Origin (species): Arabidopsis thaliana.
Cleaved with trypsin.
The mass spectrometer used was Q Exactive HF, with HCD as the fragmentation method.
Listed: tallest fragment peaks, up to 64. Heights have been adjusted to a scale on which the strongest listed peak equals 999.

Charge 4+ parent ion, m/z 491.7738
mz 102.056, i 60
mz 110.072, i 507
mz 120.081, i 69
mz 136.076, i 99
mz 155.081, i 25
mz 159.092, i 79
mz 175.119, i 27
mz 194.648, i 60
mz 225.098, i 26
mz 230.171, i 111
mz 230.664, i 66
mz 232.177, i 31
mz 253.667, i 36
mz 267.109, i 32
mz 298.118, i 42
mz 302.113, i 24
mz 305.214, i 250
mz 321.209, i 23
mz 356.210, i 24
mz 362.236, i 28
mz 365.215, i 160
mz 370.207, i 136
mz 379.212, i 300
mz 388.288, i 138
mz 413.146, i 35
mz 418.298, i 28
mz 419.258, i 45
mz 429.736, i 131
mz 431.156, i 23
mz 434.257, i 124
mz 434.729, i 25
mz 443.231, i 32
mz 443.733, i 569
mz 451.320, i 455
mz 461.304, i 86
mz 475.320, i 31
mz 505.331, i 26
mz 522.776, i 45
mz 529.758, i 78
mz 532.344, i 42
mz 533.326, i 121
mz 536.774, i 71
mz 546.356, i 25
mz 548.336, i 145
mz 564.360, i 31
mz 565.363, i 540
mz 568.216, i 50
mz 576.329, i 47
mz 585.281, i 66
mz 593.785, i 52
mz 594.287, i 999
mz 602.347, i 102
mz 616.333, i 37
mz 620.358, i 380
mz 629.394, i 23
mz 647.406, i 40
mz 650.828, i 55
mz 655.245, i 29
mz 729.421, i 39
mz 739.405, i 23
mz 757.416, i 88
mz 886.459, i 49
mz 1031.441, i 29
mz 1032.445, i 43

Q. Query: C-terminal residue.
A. Lysine, i.e. K.

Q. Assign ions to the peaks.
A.
- 451.32: y1 +K[TMTpro]
- 565.36: y2 +N
- 434.26: b1 +[TMTpro]-E
- 533.33: b2 +V
- 620.36: b3 +S
- 757.42: b4 +H
- 379.21: b4^2+
- 886.46: b5 +E
- 443.73: b5^2+
- 536.77: b6^2+ +W
- 594.29: b7^2+ +D
- 650.83: b8^2+ +L
- 548.34: y2-NH3
- 647.41: y3-NH3
- 602.35: b3-H2O
- 739.41: b4-H2O
- 370.21: b4-H2O^2+
- 434.73: b5-H2O^2+
- 585.28: b7-H2O^2+
- 505.33: a2
- 729.42: a4
- 225.10: internal-SH
- 267.11: internal-HE
- 302.11: internal-WD
- 413.15: internal-EWD-H2O
- 431.16: internal-EWD
- 568.22: internal-HEWD
- 102.06: Imm-E
- 110.07: Imm-H
- 159.09: Imm-W
- 305.21: tag ion

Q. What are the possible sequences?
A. [TMTpro]-EVSHEWDLVNK[TMTpro] [99%]

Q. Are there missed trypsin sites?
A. No missed sites.

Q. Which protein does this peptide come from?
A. Heat shock protein 90-2 (HSP90-2, P55737), residues 253 to 263 (shared; other genes: 7).

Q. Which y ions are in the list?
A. y1 and y2.